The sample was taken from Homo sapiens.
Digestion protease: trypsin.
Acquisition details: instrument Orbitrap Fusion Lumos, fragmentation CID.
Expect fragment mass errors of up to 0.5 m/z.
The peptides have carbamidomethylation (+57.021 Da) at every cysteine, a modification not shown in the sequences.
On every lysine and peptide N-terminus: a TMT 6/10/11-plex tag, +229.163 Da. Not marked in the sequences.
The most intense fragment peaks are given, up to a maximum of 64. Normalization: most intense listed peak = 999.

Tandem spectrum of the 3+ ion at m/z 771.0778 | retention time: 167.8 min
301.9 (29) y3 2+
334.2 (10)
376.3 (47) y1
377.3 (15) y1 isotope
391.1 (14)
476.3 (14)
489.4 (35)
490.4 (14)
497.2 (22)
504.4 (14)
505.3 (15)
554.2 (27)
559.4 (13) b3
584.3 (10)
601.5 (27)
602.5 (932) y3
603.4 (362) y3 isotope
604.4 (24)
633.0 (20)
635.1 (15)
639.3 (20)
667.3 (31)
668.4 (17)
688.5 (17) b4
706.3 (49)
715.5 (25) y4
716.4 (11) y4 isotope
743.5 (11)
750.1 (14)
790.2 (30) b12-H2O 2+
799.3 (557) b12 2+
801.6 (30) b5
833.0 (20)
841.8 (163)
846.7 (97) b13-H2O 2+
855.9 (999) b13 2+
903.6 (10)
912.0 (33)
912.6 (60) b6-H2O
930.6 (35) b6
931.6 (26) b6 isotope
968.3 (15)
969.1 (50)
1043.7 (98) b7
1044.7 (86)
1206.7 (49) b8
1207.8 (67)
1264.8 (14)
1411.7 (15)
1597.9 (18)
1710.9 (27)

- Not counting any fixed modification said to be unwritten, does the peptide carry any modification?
  Yes, this peptide has oxidation on M10.

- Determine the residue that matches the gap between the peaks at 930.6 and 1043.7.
  A gap of 113.1 fits leucine or isoleucine (L/I), residue mass 113.1.

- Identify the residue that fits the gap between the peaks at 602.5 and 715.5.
  The gap amounts to 113.0; the matching residue is leucine or isoleucine (L/I) at residue mass 113.1.

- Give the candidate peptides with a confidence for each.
  TDIELEIYGM[Oxidation]EGIPEK - very high

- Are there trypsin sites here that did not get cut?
  No, none.

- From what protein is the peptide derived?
  BUB3-interacting and GLEBS motif-containing protein ZNF207 (ZNF207, O43670), residues 73 to 88.

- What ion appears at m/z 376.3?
  m/z: 376.3 | Ion: y1 | Description: the last residue (K), charge 1+

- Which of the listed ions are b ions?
  b3, b4, b5, b6, b7, b8, b12 and b13.